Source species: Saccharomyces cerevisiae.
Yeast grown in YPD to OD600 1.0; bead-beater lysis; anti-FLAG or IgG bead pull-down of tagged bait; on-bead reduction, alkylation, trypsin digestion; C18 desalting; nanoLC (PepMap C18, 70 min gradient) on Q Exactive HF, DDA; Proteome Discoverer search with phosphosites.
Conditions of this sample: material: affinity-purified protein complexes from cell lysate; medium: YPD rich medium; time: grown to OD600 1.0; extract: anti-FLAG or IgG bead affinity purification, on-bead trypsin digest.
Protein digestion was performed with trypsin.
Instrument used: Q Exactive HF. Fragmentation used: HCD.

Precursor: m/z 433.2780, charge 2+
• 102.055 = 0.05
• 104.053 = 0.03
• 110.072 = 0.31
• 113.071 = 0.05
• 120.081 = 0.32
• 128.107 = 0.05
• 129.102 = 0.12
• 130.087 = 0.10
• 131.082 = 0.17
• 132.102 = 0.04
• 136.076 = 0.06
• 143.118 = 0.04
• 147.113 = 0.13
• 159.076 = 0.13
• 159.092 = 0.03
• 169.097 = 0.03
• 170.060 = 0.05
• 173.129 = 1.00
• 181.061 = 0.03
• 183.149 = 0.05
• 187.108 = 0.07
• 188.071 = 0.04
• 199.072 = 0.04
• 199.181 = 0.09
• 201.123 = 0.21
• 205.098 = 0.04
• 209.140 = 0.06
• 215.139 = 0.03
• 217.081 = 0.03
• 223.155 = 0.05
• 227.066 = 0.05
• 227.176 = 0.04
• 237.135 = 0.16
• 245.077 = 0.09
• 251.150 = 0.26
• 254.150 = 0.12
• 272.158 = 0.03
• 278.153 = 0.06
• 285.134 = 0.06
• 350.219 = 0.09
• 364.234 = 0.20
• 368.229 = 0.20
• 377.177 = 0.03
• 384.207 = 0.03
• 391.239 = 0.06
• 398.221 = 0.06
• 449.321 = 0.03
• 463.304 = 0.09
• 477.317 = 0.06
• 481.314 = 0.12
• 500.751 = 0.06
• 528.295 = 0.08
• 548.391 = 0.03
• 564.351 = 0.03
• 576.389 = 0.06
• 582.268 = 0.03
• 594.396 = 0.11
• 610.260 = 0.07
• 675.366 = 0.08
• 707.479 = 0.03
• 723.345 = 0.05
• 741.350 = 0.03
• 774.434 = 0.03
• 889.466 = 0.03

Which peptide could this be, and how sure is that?
  ASLLLHVL | 99%

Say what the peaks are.
- imm(H), 110.07
- a2, 131.08
- y1, 132.10
- b2, 159.08
- b3-H2O, 254.15
- b3, 272.16
- y3-H2O, 350.22
- int. LLH, 364.23
- y3, 368.23
- y4-H2O, 463.30
- int. LLLH, 477.32
- y4, 481.31
- y5, 594.40
- y6, 707.48

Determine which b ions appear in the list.
b2 and b3.

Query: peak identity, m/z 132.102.
m/z 132.102 is labelled y1, which refers to the last residue (L), charge 1+.

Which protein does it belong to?
Fatty acid synthase subunit alpha (FAS2, P19097), residues 147 to 154.